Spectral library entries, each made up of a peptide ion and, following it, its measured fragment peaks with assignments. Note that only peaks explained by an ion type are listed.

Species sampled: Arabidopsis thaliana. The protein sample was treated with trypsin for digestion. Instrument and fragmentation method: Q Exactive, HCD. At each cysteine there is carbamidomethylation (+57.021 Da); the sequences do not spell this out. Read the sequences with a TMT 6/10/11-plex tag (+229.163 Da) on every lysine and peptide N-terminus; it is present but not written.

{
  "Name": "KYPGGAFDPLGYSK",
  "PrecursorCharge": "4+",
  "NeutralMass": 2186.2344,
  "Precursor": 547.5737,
  "msms": [[120.083, 34, "F immonium"], [136.078, 53, "Y immonium"], [230.173, 29, "intact tag"], [294.224, 4, "b1++"], [375.757, 8, "b2++"], [376.282, 31, "y1"], [452.795, 6, "b4++"], [463.314, 41, "y2"], [481.304, 12, "b5++"], [516.825, 38, "b6++"], [587.439, 4, "b1"], [590.367, 16, "b7++"], [626.384, 11, "y3"], [647.874, 100, "b8++"], [683.404, 40, "y4"], [696.414, 6, "b9++"]]
}
Estimated confidence: secure

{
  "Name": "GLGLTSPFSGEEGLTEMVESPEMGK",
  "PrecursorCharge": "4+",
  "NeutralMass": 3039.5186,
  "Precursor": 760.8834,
  "msms": [[120.081, 18, "F immonium"], [167.081, 8, "int. SP-H2O"], [185.092, 11, "int. SP"], [187.070, 8, "int. GE"], [199.107, 20, "int. PE-CO"], [213.086, 9, "int. TE-H2O"], [217.133, 21, "int. PF-CO"], [227.100, 25, "int. PE"], [229.117, 8, "int. VE"], [230.168, 32, "intact tag"], [231.098, 18, "int. TE"], [245.127, 8, "int. PF"], [274.103, 7, "int. SGE"], [316.110, 8, "int. GEE"], [332.161, 7, "int. SPF"], [376.273, 32, "y1"], [395.723, 26, "y5++"], [400.277, 8, "b2"], [433.296, 64, "y2"], [439.232, 7, "y6++"], [457.297, 25, "b3"], [542.390, 8, "a4"], [564.335, 56, "y3"], [570.382, 38, "b4"], [571.377, 8, "b4 isotope"], [653.414, 15, "b5-H2O"], [671.426, 47, "b5"], [693.380, 30, "y4"], [730.473, 12, "a6"], [740.453, 40, "b6-H2O"], [758.459, 100, "b6"], [790.429, 90, "y5"], [877.462, 35, "y6"], [1002.575, 19, "b8"], [1006.493, 27, "y7"], [1007.509, 9, "y7 isotope"], [1089.609, 11, "b9"], [1105.568, 11, "y8"], [1365.646, 7, "y10"]]
}
Estimated confidence: secure

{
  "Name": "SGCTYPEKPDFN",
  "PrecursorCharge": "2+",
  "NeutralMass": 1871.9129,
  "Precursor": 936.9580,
  "msms": [[230.169, 100, "intact tag"], [289.207, 9, "a1"], [317.200, 12, "b1"], [492.209, 7, "y4"], [506.256, 9, "a3"], [534.255, 18, "b3"], [570.344, 8, "int. KPD"], [584.362, 12, "int. PEK"], [607.305, 16, "a4"], [635.297, 30, "b4"], [691.353, 43, "b8++"], [770.364, 32, "y11-NH3++"], [780.350, 8, "b5-H2O"], [796.434, 15, "int. PEKPD"], [797.398, 78, "b10++"], [798.358, 44, "b5"], [832.437, 9, "y5-NH3"], [849.468, 15, "y5"], [870.941, 9, "b11++"], [928.450, 40, "p-NH3++"], [1024.464, 18, "b7"], [1058.536, 11, "y7-NH3"], [1075.558, 27, "y7"], [1076.575, 14, "y7 isotope"]]
}
Estimated confidence: secure

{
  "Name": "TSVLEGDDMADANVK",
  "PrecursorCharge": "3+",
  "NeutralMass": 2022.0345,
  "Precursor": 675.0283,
  "msms": [[230.174, 92, "intact tag"], [376.282, 100, "y1"], [418.255, 20, "b2"], [475.353, 29, "y2"], [517.326, 55, "b3"], [589.401, 23, "y3"], [630.412, 70, "b4"], [660.435, 28, "y4"], [759.459, 46, "b5"], [775.472, 27, "y5"], [931.505, 16, "b7"], [1046.531, 73, "b8"], [1177.581, 21, "b9"]]
}
Estimated confidence: secure